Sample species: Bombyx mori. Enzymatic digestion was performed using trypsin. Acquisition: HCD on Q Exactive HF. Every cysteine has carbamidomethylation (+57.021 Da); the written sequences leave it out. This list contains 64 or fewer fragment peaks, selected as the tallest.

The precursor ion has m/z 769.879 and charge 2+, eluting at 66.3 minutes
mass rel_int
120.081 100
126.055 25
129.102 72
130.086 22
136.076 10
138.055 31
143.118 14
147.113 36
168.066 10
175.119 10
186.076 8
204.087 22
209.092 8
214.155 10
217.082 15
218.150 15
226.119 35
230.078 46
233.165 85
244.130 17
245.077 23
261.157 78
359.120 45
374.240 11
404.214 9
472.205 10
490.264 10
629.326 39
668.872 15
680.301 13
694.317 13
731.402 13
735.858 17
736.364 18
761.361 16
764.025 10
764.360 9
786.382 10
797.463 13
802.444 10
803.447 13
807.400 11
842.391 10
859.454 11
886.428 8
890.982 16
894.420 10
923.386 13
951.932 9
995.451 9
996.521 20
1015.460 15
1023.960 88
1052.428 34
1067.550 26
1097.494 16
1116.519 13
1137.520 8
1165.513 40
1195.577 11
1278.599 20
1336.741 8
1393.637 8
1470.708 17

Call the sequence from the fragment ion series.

The precursor at m/z 769.879, charge 2+, has a neutral mass of 1537.743 Da.

y series read C-terminus first; origin at water plus a proton (19.018):
y1 147.113: +128.095 = K
y2 261.157: +114.044 = N
y3 374.240: +113.083 = L/I
y? 731.402: +357.162 = residues not identified by this step
y? 859.454: +128.052 = Q
y? 996.521: +137.067 = H
y? 1067.550: +71.029 = A
From the last y ion to the whole peptide (MH+): 471.20 = residues not identified by this step

Starting from a proton (1.007), the b series reads from the N-terminus:
b2 230.078: +229.071 = maybe D + N; order not shown
b3 359.120: +129.042 = E
b4 472.205: +113.085 = L/I
b6 680.301: +208.096 = maybe A + H; order not shown
b8 923.386: +243.085 = maybe D + Q, or E + N, or G + W; order not shown
b9 1052.428: +129.042 = E
b10 1165.513: +113.085 = L/I
b11 1278.599: +113.086 = L/I
Remainder from the last b ion to MH+ minus water: 242.14 = maybe E + L/I, or K + N; order not shown

Across the two ladders, b 923.386 to the complement of y 731.402: 115.03 = D

Reading, N- to C-terminus: <gap 229.071>ELAHQDELLNK (unresolved stretches are given as masses). L is written for L/I.

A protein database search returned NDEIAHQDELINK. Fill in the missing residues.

- ND: calculated 229.070, observed 229.071
Calculated mass 1537.737 Da; observed 1537.743 Da.

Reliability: confident, 99%
Assignments: 129.10 [y1-H2O+], 130.09 [y1-NH3+], 147.11 [y1+], 230.08 [b2+], 244.13 [y2-NH3+], 261.16 [y2+], 359.12 [b3+], 374.24 [y3+], 472.21 [b4+], 680.30 [b6+], 731.40 [y6+], 761.36 [parent-NH3++], 859.45 [y7+], 923.39 [b8+], 996.52 [y8+], 1052.43 [b9+], 1067.55 [y9+], 1137.52 [a10+], 1165.51 [b10+], 1278.60 [b11+]